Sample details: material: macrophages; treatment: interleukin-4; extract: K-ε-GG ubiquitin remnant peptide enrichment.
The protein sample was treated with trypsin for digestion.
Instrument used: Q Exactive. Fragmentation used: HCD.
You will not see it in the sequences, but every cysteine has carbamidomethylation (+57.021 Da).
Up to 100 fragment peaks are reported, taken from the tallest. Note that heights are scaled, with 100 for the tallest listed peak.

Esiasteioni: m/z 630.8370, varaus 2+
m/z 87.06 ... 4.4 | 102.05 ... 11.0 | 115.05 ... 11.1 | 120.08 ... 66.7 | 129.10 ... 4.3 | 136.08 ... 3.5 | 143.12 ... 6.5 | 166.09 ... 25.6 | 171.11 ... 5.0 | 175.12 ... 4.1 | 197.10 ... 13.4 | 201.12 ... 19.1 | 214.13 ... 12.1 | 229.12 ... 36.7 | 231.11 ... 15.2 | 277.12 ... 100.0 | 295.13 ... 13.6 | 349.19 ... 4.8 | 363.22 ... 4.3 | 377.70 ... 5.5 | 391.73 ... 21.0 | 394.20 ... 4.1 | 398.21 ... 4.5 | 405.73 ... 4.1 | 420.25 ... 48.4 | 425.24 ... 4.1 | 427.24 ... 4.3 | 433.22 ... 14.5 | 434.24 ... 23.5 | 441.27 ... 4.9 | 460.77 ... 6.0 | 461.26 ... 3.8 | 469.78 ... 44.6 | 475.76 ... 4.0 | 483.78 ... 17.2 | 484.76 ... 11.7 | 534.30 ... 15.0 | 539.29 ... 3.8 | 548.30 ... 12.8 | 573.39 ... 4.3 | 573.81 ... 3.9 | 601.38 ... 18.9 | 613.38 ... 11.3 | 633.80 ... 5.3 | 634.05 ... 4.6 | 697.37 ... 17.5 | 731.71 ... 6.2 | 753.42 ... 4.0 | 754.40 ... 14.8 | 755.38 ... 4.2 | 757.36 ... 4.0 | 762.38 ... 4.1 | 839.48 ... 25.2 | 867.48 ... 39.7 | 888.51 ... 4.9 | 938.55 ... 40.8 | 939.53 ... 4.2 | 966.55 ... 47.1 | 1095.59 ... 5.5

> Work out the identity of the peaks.
166.09 y1 +F, 295.13 y2 +E, 394.20 y3 +V, 214.13 b2 +GR, 398.21 b4 +PS, 697.37 b6 +GK[GG], 349.19 b6^2, 754.40 b7 +G, 377.70 b7^2, 867.48 b8 +I, 434.24 b8^2, 966.55 b9 +V, 483.78 b9^2, 1095.59 b10 +E, 548.30 b10^2, 277.12 y2-H2O, 197.10 b2-NH3, 425.24 b8-H2O^2, 539.29 b10-H2O^2, 839.48 a8, 938.55 a9, 143.12 int GI-CO, 171.11 int GI, 201.12 int VE-CO, 229.12 int VE, 102.05 imm. E, 120.08 imm. F

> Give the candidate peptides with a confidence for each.
  GRPSGK[GG]GIVEF (confidence 0.99)

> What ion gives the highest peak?
The ion y2-H2O gives the peak at m/z 277.12; it corresponds to the last 2 residues (EF), charge 1+ after loss of water.

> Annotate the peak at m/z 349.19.
m/z 349.19 is due to b6^2, that is, the first 6 residues (GRPSGK), charge 2+.

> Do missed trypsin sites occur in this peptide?
Zero missed sites.

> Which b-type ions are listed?
b2, b4, b6, b7, b8, b9 and b10.